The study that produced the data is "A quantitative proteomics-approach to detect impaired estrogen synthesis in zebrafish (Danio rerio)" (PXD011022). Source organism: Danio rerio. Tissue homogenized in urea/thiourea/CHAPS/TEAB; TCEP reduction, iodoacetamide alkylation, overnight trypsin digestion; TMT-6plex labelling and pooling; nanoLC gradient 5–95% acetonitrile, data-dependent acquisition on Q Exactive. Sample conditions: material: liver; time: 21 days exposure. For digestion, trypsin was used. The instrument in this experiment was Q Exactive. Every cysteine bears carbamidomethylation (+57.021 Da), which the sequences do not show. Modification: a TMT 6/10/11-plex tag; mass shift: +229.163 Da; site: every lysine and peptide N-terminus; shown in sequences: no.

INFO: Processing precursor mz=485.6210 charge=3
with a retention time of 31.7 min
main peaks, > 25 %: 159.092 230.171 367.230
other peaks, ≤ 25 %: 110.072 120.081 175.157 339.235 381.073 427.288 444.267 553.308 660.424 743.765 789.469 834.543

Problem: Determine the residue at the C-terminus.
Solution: L/I (leucine or isoleucine).

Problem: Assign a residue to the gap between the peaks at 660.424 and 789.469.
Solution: A residue mass of 129.043, that of glutamate (E), matches the observed gap of 129.045.

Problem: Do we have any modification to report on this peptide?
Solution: The answer is no.

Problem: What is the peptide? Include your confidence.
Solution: HWIEGNKL, secure, 99%

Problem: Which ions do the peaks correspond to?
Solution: 660.424 y4 | 789.469 y5 | 367.230 b1 | 553.308 b2 | 339.235 a1 | 110.072 imm H | 159.092 imm W | 230.171 cleaved tag

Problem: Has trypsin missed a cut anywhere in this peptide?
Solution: Missed cleavages: 1; C-terminal to K7.